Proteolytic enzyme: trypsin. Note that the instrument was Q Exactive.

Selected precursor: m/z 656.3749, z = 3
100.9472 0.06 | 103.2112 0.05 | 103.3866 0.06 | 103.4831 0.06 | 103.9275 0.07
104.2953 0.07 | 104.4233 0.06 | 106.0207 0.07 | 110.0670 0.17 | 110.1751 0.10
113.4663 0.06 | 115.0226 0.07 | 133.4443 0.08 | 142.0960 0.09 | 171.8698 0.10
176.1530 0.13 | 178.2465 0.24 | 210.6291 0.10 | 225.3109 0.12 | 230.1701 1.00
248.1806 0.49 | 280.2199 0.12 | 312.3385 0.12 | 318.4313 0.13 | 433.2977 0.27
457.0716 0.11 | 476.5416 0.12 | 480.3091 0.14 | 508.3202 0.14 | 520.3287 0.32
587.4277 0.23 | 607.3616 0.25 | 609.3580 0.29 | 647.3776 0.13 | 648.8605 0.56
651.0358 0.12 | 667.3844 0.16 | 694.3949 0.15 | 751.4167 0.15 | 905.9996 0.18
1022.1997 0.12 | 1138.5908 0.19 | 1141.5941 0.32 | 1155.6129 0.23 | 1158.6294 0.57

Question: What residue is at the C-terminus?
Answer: It is lysine (K).

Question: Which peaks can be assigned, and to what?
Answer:
m/z 433.2977: y2 +GK[TMT6plex]
m/z 520.3287: y3 +S
m/z 607.3616: y4 +S
m/z 694.3949: y5 +S
m/z 751.4167: y6 +G
m/z 587.4277: b1 +[TMT6plex]-K[TMT6plex]
m/z 508.3202: b7²⁺
m/z 230.1701: tag ion

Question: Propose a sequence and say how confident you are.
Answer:
  [TMT6plex]-K[TMT6plex]LGGSGGSNGSSSGK[TMT6plex] (99%)